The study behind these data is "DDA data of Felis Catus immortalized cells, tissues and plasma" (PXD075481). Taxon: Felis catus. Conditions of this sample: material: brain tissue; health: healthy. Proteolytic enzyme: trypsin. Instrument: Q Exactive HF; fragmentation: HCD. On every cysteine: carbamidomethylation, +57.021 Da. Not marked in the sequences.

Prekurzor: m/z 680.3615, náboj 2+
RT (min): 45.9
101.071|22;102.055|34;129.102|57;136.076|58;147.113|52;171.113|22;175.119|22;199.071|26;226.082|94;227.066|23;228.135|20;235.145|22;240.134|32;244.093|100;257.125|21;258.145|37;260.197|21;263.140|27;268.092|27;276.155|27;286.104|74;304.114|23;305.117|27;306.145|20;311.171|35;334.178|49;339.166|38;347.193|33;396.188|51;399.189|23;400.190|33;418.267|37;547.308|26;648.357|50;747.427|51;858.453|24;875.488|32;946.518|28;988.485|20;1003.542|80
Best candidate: ENLGAQVTEGTLK
Confidence: almost certain, 99%
Mods: none
Calculated mass: 1358.7042 Da
Share of listed intensity explained: 59%
Bond coverage: 10 of 12
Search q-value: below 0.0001
Protein's organism: Felis catus
Precursor neutral mass: 1358.708 Da
Residues whose order the peaks leave open: E1-N2, G10-T11
Explained peaks: 244.093 is b2; 226.082 is b2-H2O; 1003.542 is y10; 129.102 is y1-H2O; 147.113 is y1; 396.188 is b4-H2O; 747.427 is y7; 648.357 is y6; 339.166 is b3-H2O; 418.267 is y4; 102.055 is a1; 875.488 is y8; 946.518 is y9; 547.308 is y5; 858.453 is y8-NH3; 227.066 is b2-NH3; 171.113 is LG internal; 101.071 is imm Q; 257.125 is GAQ internal; 260.197 is y2; 228.135 is NL internal